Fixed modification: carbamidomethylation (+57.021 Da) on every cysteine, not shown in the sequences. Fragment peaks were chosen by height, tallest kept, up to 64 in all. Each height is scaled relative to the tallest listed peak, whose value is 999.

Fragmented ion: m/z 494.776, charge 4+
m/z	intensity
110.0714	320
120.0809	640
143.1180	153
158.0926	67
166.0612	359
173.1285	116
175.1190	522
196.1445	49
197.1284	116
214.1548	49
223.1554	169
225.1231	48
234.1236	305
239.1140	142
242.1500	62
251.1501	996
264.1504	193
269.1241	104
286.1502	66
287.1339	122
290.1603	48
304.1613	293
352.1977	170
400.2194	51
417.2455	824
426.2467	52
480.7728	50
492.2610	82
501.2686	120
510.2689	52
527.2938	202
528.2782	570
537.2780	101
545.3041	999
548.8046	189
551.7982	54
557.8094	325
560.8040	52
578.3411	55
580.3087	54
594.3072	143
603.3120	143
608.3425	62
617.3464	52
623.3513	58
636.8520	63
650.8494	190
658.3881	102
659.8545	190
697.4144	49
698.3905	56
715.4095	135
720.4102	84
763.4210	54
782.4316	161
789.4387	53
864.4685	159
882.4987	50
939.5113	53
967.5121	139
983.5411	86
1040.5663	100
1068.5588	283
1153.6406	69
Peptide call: IHTGQPLRGPGFGLQLER
Estimated probability: 99%
Could also be: -
PTMs: none
Elemental formula: C88H142N28O24
Intensity explained: 70%
Bonds covered: 11 of 17
Residues the ladder does not order: I1-H2, G4-Q5, P6-G9, P10-G11
Identified fragments: 175.1190 [y1], 304.1613 [y2], 417.2455 [y3], 545.3041 [y4], 658.3881 [y5], 715.4095 [y6], 720.4102 [y13(2+)], 251.1501 [b2], 352.1977 [b3], 537.2780 [b5], 480.7728 [b9(2+)], 557.8094 [b11(2+)], 659.8545 [b13(2+)], 158.0926 [y1-NH3], 286.1502 [y2-H2O], 287.1339 [y2-NH3], 400.2194 [y3-NH3], 527.2938 [y4-H2O], 528.2782 [y4-NH3], 264.1504 [y4-H2O(2+)], 1040.5663 [b10-NH3], 548.8046 [b11-H2O(2+)], 650.8494 [b13-H2O(2+)], 223.1554 [a2], 214.1548 [int. LQ-CO], 239.1140 [int. HT], 242.1500 [int. LQ], 578.3411 [int. PLRGPG], 110.0714 [imm H], 120.0809 [imm F]

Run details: Sample details: run type: standard. Fragmentation: HCD. The peptides are synthetic standards.